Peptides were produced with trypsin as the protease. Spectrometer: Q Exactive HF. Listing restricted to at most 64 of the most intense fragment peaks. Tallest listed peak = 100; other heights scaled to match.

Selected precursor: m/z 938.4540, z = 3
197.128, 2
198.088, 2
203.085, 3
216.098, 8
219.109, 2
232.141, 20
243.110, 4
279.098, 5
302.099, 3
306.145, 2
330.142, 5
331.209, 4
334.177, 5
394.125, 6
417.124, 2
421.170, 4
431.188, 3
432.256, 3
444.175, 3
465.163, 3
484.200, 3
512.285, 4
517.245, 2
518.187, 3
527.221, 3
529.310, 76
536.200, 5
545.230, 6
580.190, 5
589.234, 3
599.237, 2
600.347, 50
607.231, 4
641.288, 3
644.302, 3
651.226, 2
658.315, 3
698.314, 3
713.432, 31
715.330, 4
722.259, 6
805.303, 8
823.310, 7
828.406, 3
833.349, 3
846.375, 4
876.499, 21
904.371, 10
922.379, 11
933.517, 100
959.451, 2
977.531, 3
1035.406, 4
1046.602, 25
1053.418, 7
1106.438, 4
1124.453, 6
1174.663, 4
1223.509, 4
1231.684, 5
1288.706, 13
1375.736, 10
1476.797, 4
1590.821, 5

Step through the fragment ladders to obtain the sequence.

The precursor at m/z 938.4540 with charge 3+ has a neutral mass of 2812.340 Da.

The y-ion series, read from the C-terminus, with a start of 19.018 (water plus a proton):
y2 232.141: +213.123 = tentatively G + R, or N + V, order unknown
y3 331.209: +99.068 = V
y4 432.256: +101.047 = T
y5 529.310: +97.054 = P
y6 600.347: +71.037 = A
y7 713.432: +113.085 = L/I
y8 876.499: +163.067 = Y
y9 933.517: +57.018 = G
y10 1046.602: +113.085 = L/I
y11 1174.663: +128.061 = Q
y12 1231.684: +57.021 = G
y13 1288.706: +57.022 = G
y14 1375.736: +87.030 = S
y15 1476.797: +101.061 = T
y16 1590.821: +114.024 = N
The whole peptide (MH+) lies 1222.53 above the last y ion, matching an unresolved gap

We read the b series from the N-terminus, starting from a proton (1.007):
b ion 306.145: +305.138 = an unresolved gap
b ion 421.170: +115.025 = D
b ion 536.200: +115.030 = D
b ion 607.231: +71.031 = A
b ion 722.259: +115.028 = D
b ion 823.310: +101.051 = T
b ion 922.379: +99.069 = V
b ion 1053.418: +131.039 = M
b ion 1124.453: +71.035 = A

From b 1124.453, y 1590.821 and the neutral mass: 99.08 = V

Putting the steps together: {305.138}DDADTVMAVNTSGGQLGYLAPTV{213.123}. This is not a full sequence. Leu and Ile weigh the same, so both are written L.

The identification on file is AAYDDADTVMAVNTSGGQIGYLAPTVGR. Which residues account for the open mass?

- AAY: calculated 305.138, observed 305.138
- GR: calculated 213.123, observed 213.123
The whole peptide comes to 2812.334 Da, against 2812.340 measured.

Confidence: firm
Fragment assignments: 232.141 (y2) | 331.209 (y3) | 432.256 (y4) | 529.310 (y5) | 600.347 (y6) | 713.432 (y7) | 876.499 (y8) | 933.517 (y9) | 1046.602 (y10) | 1174.663 (y11) | 1231.684 (y12) | 1288.706 (y13) | 1375.736 (y14) | 1476.797 (y15) | 1590.821 (y16) | 306.145 (b3) | 421.170 (b4) | 536.200 (b5) | 607.231 (b6) | 722.259 (b7) | 823.310 (b8) | 922.379 (b9) | 1053.418 (b10) | 1124.453 (b11) | 512.285 (y5-NH3) | 518.187 (b5-H2O) | 589.234 (b6-H2O) | 805.303 (b8-H2O) | 904.371 (b9-H2O) | 1035.406 (b10-H2O) | 1106.438 (b11-H2O) | 198.088 (int NT-H2O) | 203.085 (int MA) | 216.098 (int NT) | 243.110 (int GGQ) | 279.098 (int YD) | 302.099 (int DDA) | 330.142 (int SGGQ) | 334.177 (int IGY) | 394.125 (int YDD) | 417.124 (int DDAD) | 465.163 (int AYDD)